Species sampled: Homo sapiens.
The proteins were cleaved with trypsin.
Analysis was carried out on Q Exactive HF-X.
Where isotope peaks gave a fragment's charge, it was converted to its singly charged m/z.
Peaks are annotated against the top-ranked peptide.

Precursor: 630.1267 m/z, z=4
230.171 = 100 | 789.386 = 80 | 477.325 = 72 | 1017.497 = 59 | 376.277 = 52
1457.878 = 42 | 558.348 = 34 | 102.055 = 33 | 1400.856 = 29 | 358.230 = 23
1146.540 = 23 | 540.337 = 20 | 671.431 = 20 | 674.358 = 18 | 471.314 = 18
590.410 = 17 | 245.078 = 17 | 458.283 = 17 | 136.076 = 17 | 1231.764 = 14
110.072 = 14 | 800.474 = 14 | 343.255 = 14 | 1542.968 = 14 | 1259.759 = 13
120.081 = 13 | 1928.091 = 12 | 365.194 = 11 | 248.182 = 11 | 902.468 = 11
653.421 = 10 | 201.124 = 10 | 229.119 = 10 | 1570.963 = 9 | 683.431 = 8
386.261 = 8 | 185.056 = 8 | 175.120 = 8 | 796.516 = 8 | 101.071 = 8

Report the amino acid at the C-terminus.
K, that is, lysine.

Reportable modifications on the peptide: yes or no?
Yes, it bears a TMT 6/10/11-plex tag on the N-terminus, a TMT 6/10/11-plex tag on K9 and a TMT 6/10/11-plex tag on K17.

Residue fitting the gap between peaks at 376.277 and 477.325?
The distance between the peaks is 101.048, which fits the residue mass of threonine (T), 101.048.

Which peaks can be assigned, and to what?
m/z 376.28: y1 +K[TMT6plex]
m/z 477.33: y2 +T
m/z 590.41: y3 +L
m/z 358.23: b1 +[TMT6plex]-Q
m/z 471.31: b2 +I
m/z 558.35: b3 +S
m/z 671.43: b4 +L
m/z 800.47: b5 +E
m/z 1400.86: b9
m/z 1457.88: b10 +G
m/z 1570.96: b11 +I
m/z 1928.09: b14 +QND
m/z 540.34: b3-H2O
m/z 653.42: b4-H2O
m/z 1542.97: a11
m/z 201.12: int(IS)
m/z 229.12: int(DL)
m/z 101.07: imm. Q
m/z 102.06: imm. E
m/z 230.17: tag ion

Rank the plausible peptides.
1) [TMT6plex]-QISLEGSVK[TMT6plex]GIQNDLTK[TMT6plex], 99%

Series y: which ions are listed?
y1, y2 and y3.

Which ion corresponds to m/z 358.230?
m/z 358.230 is labelled b1, which refers to the first residue (Q), charge 1+.